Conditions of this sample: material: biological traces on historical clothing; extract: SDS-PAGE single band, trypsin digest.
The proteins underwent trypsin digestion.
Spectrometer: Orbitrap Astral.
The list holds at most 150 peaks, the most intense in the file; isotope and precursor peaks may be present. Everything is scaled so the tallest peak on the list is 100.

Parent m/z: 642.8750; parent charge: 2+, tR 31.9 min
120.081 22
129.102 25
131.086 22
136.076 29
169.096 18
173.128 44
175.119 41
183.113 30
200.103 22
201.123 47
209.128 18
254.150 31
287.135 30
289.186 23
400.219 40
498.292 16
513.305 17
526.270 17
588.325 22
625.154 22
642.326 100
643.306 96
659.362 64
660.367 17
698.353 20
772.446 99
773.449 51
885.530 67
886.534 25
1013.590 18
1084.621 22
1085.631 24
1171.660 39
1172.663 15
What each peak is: 175.119 (y1 +R), 588.325 (y4 +NWL), 659.362 (y5 +A), 772.446 (y6 +L), 885.530 (y7 +L), 1013.590 (y8 +Q), 1084.621 (y9 +A), 1171.660 (y10 +S), 201.123 (b2 +IS), 400.219 (b4 +AQ), 513.305 (b5 +L), 183.113 (b2-H2O), 254.150 (b3-H2O), 173.128 (a2), 200.103 (internal AQ), 287.135 (internal SAQ), 660.367 (y5 iso1), 773.449 (y6 iso1), 886.534 (y7 iso1), 1085.631 (y9 iso1), 1172.663 (y10 iso1)
Possible identities:
  ISAQLLANWLR (confidence 99%)
Modified residues: none
Molecular formula: C59H97N17O15
Share of listed intensity explained: 64%
Measured neutral mass: 1283.735 Da
Order taken from the database: N8-L10